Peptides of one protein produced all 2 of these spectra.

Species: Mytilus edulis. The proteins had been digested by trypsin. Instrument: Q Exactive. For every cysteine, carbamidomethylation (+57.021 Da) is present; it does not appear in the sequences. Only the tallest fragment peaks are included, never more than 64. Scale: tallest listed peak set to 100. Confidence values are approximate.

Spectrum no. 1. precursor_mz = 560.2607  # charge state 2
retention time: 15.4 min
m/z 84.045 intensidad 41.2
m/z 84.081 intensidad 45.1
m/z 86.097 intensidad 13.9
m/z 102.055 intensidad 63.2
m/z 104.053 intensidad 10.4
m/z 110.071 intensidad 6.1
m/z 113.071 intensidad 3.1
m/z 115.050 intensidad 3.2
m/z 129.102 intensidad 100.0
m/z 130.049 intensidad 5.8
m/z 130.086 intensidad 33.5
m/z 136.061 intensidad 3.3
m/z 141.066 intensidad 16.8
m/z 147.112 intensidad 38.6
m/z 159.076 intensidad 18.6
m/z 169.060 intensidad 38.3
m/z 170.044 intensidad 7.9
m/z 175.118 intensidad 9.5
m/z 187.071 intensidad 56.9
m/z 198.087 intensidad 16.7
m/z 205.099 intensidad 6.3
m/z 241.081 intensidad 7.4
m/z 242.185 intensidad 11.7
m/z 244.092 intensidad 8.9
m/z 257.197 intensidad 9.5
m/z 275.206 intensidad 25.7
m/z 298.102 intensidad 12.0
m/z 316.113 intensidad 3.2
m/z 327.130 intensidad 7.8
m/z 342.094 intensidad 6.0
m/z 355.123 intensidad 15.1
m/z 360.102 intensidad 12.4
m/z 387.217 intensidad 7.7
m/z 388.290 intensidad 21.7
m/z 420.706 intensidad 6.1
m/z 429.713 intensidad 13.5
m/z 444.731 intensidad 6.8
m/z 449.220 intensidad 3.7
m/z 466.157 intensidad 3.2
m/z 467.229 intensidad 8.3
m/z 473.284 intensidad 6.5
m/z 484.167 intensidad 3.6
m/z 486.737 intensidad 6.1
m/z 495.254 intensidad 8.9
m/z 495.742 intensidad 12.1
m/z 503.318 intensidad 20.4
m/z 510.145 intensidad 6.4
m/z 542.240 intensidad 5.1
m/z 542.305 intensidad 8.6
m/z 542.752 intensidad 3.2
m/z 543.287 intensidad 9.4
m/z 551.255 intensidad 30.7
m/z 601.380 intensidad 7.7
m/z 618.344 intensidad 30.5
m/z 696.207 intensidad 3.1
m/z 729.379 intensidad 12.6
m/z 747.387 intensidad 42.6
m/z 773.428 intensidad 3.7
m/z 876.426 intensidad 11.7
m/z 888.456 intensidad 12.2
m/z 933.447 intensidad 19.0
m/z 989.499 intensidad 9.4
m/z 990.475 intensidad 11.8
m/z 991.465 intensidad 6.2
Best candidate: EGGEEDDLKK
How sure: 99%
Assigned peaks: {"129.102": "y1-18", "102.055": "a1", "187.071": "b2", "84.081": "immonium K-17", "747.387": "y6", "84.045": "immonium E-18", "147.112": "y1", "169.060": "b2-18", "130.086": "y1-17", "551.255": "precursor-18^2+", "618.344": "y5", "275.206": "y2", "388.290": "y3", "503.318": "y4", "933.447": "y8", "159.076": "a2", "355.123": "b4-18", "86.097": "immonium L/I", "429.713": "y7-18^2+", "729.379": "y6-18", "360.102": "internal-EDD", "495.742": "y9^2+", "298.102": "internal-GEE-18", "990.475": "y9", "242.185": "internal-LK", "876.426": "y7", "257.197": "y2-18", "244.092": "b3", "467.229": "y8^2+", "486.737": "y9-18^2+", "342.094": "internal-EDD-18", "484.167": "b5-18", "316.113": "internal-GEE", "115.050": "internal-GG"}

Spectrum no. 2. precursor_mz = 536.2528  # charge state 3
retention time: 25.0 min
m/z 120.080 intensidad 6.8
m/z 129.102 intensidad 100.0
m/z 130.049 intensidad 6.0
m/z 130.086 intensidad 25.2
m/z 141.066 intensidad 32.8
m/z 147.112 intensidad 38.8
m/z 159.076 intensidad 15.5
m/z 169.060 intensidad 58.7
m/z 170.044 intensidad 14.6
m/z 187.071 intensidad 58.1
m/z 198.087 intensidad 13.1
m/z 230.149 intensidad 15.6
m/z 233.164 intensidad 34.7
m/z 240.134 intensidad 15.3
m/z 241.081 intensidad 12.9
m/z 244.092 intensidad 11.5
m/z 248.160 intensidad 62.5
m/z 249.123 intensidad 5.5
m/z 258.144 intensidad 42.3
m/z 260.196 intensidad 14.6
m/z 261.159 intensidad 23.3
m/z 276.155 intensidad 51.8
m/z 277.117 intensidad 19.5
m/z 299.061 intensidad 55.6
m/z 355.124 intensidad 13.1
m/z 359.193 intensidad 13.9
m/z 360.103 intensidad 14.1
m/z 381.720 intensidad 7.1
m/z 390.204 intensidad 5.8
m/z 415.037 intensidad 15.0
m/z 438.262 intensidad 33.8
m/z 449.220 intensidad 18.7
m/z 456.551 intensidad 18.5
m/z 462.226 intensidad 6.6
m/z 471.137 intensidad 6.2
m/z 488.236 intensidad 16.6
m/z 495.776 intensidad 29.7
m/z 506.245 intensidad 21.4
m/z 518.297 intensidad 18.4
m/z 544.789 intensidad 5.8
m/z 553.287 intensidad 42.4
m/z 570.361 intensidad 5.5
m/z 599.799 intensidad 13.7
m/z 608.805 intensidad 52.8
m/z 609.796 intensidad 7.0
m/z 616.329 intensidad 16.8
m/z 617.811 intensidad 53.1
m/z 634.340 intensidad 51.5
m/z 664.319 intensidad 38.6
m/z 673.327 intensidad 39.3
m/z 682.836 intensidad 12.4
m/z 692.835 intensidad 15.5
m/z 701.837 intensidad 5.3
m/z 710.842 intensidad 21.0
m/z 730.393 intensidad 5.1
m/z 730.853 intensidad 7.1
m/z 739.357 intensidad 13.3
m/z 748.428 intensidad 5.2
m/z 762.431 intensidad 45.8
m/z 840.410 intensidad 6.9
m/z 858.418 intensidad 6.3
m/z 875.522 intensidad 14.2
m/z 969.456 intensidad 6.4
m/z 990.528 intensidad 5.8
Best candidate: EGGEEDDLKKEETK
How sure: 99%
Assigned peaks: {"129.102": "y1-18", "248.160": "y2", "169.060": "b2-18", "187.071": "b2", "617.811": "y10^2+", "608.805": "y10-18^2+", "634.340": "y5", "762.431": "y6", "553.287": "y9^2+", "258.144": "internal-KE", "673.327": "y11-18^2+", "147.112": "y1", "438.262": "y7^2+", "495.776": "y8^2+", "130.086": "y1-17", "506.245": "y4", "710.842": "y12^2+", "616.329": "y5-18", "488.236": "y4-18", "230.149": "y2-18", "159.076": "a2", "240.134": "internal-KE-18", "875.522": "y7", "360.103": "internal-EDD", "359.193": "y3-18", "739.357": "y13^2+", "355.124": "b4-18", "244.092": "b3", "381.720": "y6^2+", "701.837": "y12-18^2+"}

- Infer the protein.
  NAD-dependent epimerase/dehydratase domain-containing protein (MEDL_32712, A0A8S3SEA7).

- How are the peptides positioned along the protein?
  EGGEEDDLKK (391-400), EGGEEDDLKKEETK (391-404).

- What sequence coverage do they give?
  14/450 residues (3%).